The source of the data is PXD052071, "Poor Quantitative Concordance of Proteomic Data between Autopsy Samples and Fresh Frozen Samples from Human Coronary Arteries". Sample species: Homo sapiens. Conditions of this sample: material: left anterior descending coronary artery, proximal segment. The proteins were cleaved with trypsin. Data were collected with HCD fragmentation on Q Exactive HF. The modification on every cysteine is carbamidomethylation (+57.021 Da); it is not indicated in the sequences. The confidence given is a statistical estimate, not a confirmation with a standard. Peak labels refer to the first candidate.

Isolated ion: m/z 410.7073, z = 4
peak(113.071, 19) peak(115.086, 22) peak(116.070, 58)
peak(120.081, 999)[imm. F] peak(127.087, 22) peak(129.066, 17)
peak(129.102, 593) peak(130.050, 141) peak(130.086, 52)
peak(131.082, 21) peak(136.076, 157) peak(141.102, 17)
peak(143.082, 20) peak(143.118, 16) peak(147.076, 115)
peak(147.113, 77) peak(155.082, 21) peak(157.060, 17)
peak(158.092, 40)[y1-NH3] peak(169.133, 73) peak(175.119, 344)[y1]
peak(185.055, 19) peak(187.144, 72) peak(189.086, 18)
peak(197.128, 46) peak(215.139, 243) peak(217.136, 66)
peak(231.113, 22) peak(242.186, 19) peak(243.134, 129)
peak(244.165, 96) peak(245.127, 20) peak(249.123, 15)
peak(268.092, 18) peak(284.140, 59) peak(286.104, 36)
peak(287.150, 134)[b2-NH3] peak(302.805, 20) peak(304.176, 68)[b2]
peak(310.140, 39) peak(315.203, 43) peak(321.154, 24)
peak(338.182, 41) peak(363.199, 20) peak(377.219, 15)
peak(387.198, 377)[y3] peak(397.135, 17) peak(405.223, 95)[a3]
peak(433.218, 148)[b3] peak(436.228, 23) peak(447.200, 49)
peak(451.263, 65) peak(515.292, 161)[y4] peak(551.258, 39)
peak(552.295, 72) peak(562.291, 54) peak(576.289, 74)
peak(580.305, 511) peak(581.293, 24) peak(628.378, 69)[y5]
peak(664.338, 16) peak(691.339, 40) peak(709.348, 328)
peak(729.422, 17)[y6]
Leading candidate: FREFEDSTLKPN[Deamidated]R (very high)
PTMs: deamidation on N12
Calculated monoisotopic mass: 1638.8002 Da
Share of listed intensity explained: 39%
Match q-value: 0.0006
Order not shown by the fragments: F1-R2, F4-S7, P11-N12